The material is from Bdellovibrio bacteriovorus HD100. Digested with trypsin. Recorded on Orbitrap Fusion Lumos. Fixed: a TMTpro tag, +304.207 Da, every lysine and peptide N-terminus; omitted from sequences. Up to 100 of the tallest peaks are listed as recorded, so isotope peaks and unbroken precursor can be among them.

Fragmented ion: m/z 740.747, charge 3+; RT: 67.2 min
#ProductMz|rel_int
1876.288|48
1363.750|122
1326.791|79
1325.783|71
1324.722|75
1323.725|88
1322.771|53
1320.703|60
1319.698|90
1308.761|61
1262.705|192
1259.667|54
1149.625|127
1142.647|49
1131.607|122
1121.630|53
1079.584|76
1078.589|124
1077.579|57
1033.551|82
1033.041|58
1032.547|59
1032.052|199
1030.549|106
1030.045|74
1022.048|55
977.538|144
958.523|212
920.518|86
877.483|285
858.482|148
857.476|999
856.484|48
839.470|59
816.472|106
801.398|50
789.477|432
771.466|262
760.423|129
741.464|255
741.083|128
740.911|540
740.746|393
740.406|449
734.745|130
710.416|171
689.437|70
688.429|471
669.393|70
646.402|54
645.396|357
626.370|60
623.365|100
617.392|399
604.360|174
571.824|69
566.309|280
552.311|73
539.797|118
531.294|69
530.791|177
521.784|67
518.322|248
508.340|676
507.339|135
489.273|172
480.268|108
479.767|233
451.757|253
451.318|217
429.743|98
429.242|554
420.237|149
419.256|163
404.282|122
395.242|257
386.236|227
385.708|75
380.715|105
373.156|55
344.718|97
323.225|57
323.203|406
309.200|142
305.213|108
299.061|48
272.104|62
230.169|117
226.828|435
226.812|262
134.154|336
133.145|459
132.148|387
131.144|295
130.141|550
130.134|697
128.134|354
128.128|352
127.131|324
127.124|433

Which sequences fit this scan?
  NVVATMGTALTPDHGK, high, 99%

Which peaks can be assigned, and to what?
| m/z | ion |
|---|---|
| 127.12 | tag reporter |
| 127.13 | tag reporter |
| 128.13 | tag reporter |
| 128.13 | tag reporter |
| 130.13 | tag reporter |
| 130.14 | tag reporter |
| 131.14 | tag reporter |
| 132.15 | tag reporter |
| 133.15 | tag reporter |
| 134.15 | tag reporter |
| 305.21 | tag ion |
| 323.20 | y3^2 |
| 380.72 | y4^2 |
| 419.26 | b1 |
| 420.24 | y5-18^2 |
| 429.24 | y5^2 |
| 429.74 | y5^2 isotope |
| 451.32 | y1 |
| 479.77 | y6^2 |
| 480.27 | y6^2 isotope |
| 508.34 | y2 |
| 518.32 | b2 |
| 571.82 | y8^2 |
| 617.39 | b3 |
| 645.40 | y3 |
| 646.40 | y3 isotope |
| 688.43 | b4 |
| 689.44 | b4 isotope |
| 734.75 | prec-18^3 |
| 740.75 | prec^3 |
| 741.08 | prec^3 isotope |
| 760.42 | y4 |
| 771.47 | b5-18 |
| 789.48 | b5 |
| 839.47 | y5-18 |
| 857.48 | y5 |
| 858.48 | y5 isotope |
| 920.52 | b6 |
| 958.52 | y6 |
| 977.54 | b7 |
| 1078.59 | b8 |
| 1079.58 | b8 isotope |
| 1121.63 | a9 |
| 1131.61 | b9-18 |
| 1142.65 | y8 |
| 1149.63 | b9 |
| 1262.71 | b10 |
| 1363.75 | b11 |

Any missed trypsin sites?
No missed cleavages.